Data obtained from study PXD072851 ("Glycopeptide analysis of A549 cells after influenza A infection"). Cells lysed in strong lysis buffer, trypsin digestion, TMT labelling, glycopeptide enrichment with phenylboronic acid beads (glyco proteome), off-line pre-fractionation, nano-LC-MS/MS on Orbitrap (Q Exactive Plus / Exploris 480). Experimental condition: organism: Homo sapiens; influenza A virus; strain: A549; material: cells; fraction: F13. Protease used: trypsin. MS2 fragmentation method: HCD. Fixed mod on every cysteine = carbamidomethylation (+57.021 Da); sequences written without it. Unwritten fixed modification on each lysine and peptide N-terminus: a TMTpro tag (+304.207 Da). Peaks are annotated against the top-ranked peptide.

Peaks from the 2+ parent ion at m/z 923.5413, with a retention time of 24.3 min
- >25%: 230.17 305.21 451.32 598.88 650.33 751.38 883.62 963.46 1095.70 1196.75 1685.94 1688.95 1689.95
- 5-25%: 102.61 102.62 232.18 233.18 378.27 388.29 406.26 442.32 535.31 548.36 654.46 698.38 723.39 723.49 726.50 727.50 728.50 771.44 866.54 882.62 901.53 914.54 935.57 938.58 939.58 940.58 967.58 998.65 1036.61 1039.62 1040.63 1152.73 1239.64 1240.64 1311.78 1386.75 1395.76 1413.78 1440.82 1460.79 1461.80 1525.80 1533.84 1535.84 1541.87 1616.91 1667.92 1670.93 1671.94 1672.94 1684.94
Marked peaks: 305.21 [cleaved tag]; 378.27 [a1]; 406.26 [b1]; 451.32 [y1]; 535.31 [b2]; 548.36 [y4²⁺]; 598.88 [y5²⁺]; 650.33 [b3]; 698.38 [b7²⁺]; 723.39 [a4]; 751.38 [b4]; 883.62 [y2]; 914.54 [parent-H2O²⁺]; 963.46 [b6]; 998.65 [y3]; 1095.70 [y4]; 1196.75 [y5]; 1311.78 [y6]; 1395.76 [b7]; 1440.82 [y7]
Interpretation: TEDTPDKK, 0.99
Modified residues: only the fixed ones
Monoisotopic mass: 1845.0665 Da
Matched intensity: 49%
Bond coverage: 7 of 7
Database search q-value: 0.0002
Source protein: Nuclear pore complex protein Nup50 (NUP50, Q9UKX7)
Position in protein: 243-250
Organism: Homo sapiens
Precursor neutral mass: 1845.068 Da
Residues whose order the peaks leave open: none